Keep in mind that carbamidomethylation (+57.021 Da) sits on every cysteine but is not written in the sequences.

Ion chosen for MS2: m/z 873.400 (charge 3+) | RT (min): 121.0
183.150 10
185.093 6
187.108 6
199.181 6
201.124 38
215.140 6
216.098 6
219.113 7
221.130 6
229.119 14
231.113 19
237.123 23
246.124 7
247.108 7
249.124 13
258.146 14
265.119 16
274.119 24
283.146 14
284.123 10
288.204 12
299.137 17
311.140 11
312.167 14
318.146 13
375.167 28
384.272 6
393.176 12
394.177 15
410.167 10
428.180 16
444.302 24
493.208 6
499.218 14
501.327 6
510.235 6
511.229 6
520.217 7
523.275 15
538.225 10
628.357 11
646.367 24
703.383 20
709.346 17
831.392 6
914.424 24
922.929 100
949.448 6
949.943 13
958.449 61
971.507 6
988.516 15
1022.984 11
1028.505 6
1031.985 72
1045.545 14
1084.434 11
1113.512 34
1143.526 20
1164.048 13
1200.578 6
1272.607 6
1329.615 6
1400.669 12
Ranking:
  GSFTYFAPSNEAWDNLDSDIRRG (prob. 90%)
Mods: none | Chemical formula: C115H164N32O39 | Calculated mass: 2617.1833 Da | Backbone bonds with an ion: 9 of 22 | Protein match: Periostin (POSTN, Q15063) | Organism: Homo sapiens
Ion assignments: 185.093 = internal-PS, 201.124 = internal-LD-CO, 219.113 = internal-FA, 221.130 = internal-FT-CO, 229.119 = internal-LD, 231.113 = internal-FT-H2O, 237.123 = internal-TY-CO, 247.108 = internal-TY-H2O, 249.124 = internal-FT, 265.119 = internal-TY, 274.119 = b3-H2O, 283.146 = internal-YF-CO, 299.137 = internal-PSN, 311.140 = internal-YF, 375.167 = b4-H2O, 393.176 = b4, 428.180 = internal-PSNE, 499.218 = internal-SFTY, 501.327 = y4, 523.275 = y9++, 538.225 = b5-H2O, 703.383 = y6, 709.346 = y12++, 914.424 = y16-NH3++, 922.929 = y16++, 949.448 = y17-H2O++, 949.943 = y17-NH3++, 958.449 = b9, 1022.984 = y18-H2O++, 1028.505 = y9-NH3, 1031.985 = y18++, 1045.545 = y9, 1113.512 = y19++, 1143.526 = y10-NH3, 1164.048 = y20++, 1329.615 = y11-NH3, 1400.669 = y12-NH3

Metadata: The origin of the sample is Homo sapiens. The sample: material: lymph node metastasis tissue; clinical group: metastatic melanoma; extract: tryptic peptides, SCX fractionated; method: nano-LC C18, Q Exactive top10 DDA; fraction: SCX fraction 500 mM KCl. These are HCD spectra.